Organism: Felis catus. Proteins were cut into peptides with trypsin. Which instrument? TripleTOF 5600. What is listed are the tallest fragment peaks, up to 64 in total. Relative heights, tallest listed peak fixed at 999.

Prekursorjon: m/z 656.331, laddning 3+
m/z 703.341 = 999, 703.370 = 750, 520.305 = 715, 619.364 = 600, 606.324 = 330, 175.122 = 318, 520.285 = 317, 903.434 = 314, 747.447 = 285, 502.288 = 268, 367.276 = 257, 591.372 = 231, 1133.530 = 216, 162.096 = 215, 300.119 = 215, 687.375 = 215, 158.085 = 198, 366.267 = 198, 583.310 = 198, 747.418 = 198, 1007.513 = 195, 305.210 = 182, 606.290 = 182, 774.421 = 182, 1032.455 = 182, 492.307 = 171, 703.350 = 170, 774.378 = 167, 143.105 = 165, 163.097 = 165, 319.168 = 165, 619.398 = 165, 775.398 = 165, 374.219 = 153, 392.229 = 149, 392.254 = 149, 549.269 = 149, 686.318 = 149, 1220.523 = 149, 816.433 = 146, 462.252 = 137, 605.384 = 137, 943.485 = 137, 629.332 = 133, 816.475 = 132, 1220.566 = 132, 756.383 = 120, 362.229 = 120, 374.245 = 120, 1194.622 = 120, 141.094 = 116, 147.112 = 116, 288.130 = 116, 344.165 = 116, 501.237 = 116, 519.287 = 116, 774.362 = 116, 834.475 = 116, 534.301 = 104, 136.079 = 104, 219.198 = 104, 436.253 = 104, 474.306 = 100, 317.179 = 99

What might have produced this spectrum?
(itraq8)-SQVQSTEEAPGSTWR - high, 99%

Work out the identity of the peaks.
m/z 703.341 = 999 unassigned, 703.370 = 750 unassigned, 520.305 = 715 b2, 619.364 = 600 b3, 606.324 = 330 unassigned, 175.122 = 318 y1, 520.285 = 317 unassigned, 903.434 = 314 y8, 747.447 = 285 unassigned, 502.288 = 268 b2-H2O, 367.276 = 257 unassigned, 591.372 = 231 a3, 1133.530 = 216 y10, 162.096 = 215 unassigned, 300.119 = 215 unassigned, 687.375 = 215 unassigned, 158.085 = 198 unassigned, 366.267 = 198 unassigned, 583.310 = 198 unassigned, 747.418 = 198 b4, 1007.513 = 195 unassigned, 305.210 = 182 whole tag, 606.290 = 182 y5, 774.421 = 182 unassigned, 1032.455 = 182 y9, 492.307 = 171 a2, 703.350 = 170 y6, 774.378 = 167 y7, 143.105 = 165 unassigned, 163.097 = 165 unassigned, 319.168 = 165 unassigned, 619.398 = 165 unassigned, 775.398 = 165 unassigned, 374.219 = 153 unassigned, 392.229 = 149 unassigned, 392.254 = 149 unassigned, 549.269 = 149 y4, 686.318 = 149 y6-NH3, 1220.523 = 149 unassigned, 816.433 = 146 unassigned, 462.252 = 137 y3, 605.384 = 137 unassigned, 943.485 = 137 unassigned, 629.332 = 133 unassigned, 816.475 = 132 unassigned, 1220.566 = 132 y11, 756.383 = 120 y7-H2O, 362.229 = 120 unassigned, 374.245 = 120 unassigned, 1194.622 = 120 unassigned, 141.094 = 116 unassigned, 147.112 = 116 unassigned, 288.130 = 116 unassigned, 344.165 = 116 y2-NH3, 501.237 = 116 unassigned, 519.287 = 116 unassigned, 774.362 = 116 unassigned, 834.475 = 116 b5, 534.301 = 104 unassigned, 136.079 = 104 unassigned, 219.198 = 104 unassigned, 436.253 = 104 unassigned, 474.306 = 100 unassigned, 317.179 = 99 unassigned

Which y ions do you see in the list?
y1, y3, y4, y5, y6, y7, y8, y9, y10 and y11.